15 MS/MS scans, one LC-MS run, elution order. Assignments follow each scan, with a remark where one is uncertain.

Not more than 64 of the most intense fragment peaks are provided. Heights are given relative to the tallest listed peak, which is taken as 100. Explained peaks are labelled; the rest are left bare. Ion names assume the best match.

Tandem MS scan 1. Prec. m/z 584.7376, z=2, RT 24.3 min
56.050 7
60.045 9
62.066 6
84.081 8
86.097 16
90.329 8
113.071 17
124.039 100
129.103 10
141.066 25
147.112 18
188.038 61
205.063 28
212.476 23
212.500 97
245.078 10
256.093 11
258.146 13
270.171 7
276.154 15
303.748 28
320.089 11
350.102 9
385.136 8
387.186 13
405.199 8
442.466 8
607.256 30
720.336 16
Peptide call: unknown

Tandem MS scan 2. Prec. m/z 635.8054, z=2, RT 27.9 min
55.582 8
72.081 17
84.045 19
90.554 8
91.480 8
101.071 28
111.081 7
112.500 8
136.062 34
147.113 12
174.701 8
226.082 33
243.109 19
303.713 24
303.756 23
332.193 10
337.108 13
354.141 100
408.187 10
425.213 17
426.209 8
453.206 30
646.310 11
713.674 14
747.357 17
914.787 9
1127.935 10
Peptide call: unassigned

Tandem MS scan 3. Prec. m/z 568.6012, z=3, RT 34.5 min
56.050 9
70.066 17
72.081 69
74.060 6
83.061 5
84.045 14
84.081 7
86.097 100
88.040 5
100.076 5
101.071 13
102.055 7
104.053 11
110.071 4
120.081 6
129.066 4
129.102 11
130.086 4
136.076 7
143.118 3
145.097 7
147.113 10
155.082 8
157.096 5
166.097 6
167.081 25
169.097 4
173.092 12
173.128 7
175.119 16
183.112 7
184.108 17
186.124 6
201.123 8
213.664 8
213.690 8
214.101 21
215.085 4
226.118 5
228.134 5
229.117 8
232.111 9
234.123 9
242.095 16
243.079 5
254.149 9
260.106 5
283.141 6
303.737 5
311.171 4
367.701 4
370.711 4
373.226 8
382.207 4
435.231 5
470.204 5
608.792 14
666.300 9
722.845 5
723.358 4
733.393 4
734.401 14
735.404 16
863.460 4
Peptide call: unknown

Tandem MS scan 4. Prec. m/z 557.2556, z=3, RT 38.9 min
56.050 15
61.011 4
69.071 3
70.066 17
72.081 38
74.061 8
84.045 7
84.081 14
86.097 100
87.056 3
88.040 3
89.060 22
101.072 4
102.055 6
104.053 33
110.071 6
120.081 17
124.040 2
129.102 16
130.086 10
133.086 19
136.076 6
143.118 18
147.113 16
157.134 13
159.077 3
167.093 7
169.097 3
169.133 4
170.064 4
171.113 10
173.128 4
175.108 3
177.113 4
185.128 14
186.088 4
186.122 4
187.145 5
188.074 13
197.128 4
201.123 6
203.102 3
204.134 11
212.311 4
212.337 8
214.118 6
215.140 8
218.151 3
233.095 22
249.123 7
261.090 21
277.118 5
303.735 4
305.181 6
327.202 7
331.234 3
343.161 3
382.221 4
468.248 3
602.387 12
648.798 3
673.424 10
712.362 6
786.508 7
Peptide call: none found

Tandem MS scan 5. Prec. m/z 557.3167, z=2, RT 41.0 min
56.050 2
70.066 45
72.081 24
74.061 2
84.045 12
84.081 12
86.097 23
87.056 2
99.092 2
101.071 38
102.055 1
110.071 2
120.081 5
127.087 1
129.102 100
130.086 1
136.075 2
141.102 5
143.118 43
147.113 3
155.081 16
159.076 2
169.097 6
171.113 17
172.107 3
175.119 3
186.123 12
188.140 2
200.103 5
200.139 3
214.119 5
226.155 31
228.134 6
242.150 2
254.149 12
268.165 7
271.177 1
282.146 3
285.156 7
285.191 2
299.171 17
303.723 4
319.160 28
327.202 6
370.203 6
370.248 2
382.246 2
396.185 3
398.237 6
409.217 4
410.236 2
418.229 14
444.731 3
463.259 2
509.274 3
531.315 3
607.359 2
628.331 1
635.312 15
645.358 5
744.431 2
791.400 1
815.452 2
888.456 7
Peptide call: none found

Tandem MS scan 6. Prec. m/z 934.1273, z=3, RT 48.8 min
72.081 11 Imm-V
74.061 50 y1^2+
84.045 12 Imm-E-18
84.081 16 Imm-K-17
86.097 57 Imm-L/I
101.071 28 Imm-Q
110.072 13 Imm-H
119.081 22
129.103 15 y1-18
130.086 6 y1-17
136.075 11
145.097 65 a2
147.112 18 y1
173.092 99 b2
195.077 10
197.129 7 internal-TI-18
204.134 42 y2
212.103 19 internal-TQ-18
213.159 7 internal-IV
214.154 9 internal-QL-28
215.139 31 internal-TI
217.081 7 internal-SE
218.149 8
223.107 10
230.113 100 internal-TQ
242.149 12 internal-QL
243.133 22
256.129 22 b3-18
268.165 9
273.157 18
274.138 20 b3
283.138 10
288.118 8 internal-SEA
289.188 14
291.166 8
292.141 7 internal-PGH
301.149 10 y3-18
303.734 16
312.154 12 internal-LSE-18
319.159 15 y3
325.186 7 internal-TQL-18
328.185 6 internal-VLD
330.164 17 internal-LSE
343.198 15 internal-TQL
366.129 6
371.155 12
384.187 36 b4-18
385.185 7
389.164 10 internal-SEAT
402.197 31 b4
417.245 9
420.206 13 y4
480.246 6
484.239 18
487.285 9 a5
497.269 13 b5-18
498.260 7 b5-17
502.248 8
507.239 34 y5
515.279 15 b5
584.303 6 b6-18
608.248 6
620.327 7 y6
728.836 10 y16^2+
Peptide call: TATQLSEATIVLDPGHGGSDTGAISTDGK via the M+1 peak [strong, 90%]
Elemental formula: C116H191N33O47 | Cleavages seen: 11 of 28

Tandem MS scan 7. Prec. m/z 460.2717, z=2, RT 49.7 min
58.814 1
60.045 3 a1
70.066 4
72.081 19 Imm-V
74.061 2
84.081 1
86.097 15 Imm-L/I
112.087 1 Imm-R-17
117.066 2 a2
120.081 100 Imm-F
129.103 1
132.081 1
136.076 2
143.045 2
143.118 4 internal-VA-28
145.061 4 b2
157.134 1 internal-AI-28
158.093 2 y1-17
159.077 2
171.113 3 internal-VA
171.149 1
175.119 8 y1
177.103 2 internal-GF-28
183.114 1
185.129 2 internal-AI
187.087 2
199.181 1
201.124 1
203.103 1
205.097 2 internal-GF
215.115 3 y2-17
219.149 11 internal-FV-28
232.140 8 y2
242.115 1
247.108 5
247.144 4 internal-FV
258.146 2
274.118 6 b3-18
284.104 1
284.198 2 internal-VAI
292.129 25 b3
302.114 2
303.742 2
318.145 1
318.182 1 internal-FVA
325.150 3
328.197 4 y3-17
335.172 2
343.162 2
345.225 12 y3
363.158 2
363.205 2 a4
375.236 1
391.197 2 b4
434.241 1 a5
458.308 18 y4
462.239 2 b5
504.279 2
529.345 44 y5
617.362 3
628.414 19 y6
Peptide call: SGFVAIIGR [strong, 90%]
Elemental formula: C42H70N12O11 | Cleavages seen: 7 of 8

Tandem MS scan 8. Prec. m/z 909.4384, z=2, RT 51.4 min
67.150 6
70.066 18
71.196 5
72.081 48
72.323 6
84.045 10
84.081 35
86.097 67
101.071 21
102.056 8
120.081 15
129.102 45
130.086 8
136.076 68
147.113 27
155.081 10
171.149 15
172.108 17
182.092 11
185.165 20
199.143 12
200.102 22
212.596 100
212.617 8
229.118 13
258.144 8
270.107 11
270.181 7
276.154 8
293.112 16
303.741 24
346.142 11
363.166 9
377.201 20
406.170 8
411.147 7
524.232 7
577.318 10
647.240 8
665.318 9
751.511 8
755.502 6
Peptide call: unknown

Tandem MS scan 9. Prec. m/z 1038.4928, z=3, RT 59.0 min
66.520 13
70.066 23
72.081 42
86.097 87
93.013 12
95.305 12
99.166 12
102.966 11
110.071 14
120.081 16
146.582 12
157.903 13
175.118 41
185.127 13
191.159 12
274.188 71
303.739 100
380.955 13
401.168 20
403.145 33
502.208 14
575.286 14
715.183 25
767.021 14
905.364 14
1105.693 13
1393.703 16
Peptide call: unknown

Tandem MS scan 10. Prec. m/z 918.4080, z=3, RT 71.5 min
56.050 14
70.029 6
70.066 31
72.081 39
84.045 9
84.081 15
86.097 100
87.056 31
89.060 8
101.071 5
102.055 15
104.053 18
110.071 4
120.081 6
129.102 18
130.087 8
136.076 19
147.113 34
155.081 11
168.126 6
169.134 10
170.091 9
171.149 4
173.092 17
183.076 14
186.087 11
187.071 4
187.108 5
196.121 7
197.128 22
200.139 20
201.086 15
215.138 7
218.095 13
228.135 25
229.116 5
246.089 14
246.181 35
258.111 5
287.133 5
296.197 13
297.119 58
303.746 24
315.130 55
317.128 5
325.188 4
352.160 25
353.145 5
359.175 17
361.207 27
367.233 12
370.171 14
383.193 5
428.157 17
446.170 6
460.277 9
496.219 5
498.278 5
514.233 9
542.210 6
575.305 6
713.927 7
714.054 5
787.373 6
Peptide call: no peptide assigned

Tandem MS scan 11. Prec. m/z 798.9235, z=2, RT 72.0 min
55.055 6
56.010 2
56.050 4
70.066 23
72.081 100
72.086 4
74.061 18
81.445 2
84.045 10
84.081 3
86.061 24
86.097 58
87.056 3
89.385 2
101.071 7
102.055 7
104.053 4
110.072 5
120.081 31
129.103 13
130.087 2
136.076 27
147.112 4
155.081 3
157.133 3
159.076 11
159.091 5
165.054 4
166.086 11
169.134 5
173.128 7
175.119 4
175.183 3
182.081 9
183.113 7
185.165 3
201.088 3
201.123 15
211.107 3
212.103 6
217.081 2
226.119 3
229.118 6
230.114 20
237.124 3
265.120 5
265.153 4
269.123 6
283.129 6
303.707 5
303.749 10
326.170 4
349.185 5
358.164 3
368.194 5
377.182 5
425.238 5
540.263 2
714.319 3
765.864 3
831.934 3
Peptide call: no confident match

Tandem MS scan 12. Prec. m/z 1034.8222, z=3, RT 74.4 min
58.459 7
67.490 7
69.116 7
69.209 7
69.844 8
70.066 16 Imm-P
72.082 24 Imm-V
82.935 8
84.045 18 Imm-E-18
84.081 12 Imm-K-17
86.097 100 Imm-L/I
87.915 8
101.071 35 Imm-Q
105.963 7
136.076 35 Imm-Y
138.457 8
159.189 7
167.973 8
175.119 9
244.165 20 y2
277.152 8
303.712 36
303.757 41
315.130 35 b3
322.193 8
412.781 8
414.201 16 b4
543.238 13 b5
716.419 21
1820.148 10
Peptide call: DAQVEISQLQDELTDYGIAYYEQDAPK [weak, 60%]

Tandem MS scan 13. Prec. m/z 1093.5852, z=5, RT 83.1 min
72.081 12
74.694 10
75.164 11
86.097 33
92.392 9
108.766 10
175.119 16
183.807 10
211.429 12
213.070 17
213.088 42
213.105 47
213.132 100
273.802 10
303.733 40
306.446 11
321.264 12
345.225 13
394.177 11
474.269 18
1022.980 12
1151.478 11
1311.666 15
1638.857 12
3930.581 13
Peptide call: not identified

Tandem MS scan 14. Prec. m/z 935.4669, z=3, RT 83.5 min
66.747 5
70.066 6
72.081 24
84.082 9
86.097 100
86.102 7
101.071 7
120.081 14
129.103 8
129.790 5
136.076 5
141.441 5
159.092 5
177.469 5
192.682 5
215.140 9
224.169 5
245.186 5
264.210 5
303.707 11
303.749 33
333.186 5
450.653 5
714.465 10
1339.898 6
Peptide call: no confident match

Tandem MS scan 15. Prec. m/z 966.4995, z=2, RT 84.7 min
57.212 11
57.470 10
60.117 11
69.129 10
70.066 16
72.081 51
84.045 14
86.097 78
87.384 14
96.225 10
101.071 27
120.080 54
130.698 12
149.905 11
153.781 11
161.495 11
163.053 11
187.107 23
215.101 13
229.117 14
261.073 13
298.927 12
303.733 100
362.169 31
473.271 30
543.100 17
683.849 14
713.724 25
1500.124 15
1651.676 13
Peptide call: no reliable match

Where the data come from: Organism(s): Fructobacillus tropaeoli. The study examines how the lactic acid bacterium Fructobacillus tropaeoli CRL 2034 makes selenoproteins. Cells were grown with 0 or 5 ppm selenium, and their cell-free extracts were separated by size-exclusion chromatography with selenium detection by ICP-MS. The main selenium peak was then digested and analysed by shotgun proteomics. Sample conditions: strain: CRL 2034; material: cell-free extract; medium: MRSf; time: 24 h growth; extract: size-exclusion chromatography selenium peak fraction, trypsin digest. Protein cleavage by trypsin. Which instrument and fragmentation? Q Exactive HF and HCD.